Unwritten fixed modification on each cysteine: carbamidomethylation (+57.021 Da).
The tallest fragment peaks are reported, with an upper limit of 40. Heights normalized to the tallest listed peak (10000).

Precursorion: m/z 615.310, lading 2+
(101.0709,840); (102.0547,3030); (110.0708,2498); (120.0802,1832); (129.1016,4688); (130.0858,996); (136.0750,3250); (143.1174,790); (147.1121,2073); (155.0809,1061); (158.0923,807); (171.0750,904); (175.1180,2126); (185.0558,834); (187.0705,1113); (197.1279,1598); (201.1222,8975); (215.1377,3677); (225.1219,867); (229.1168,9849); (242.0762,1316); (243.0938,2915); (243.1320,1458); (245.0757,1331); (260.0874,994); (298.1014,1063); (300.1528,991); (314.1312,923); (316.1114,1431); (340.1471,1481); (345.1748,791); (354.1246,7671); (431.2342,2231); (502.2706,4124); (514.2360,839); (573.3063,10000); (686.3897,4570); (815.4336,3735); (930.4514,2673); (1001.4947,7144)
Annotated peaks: 573.3063 = y6; 229.1168 = b2; 201.1222 = a2; 1001.4947 = y10; 686.3897 = y7; 502.2706 = y5; 815.4336 = y8; 215.1377 = int(EL-CO); 102.0547 = immonium E; 930.4514 = y9; 431.2342 = y4; 175.1180 = y1; 243.1320 = int(EL); 316.1114 = int(EAD); 245.0757 = int(DE); 187.0705 = int(AD); 298.1014 = int(EAD-H2O); 300.1528 = b3; 225.1219 = int(EL-H2O); 158.0923 = y1-NH3
Putative IDs:
1. VEADELAAANAR (almost certain)
Calculated mass: 1228.6048 Da | Bonds covered: 8 of 11 | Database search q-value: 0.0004 | Order taken from the database: V1-E2, A9-A11

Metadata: The peptides come from proteins digested with trypsin. MS/MS acquired on Q Exactive. Charge deconvolution was applied to those fragments whose charge was readable.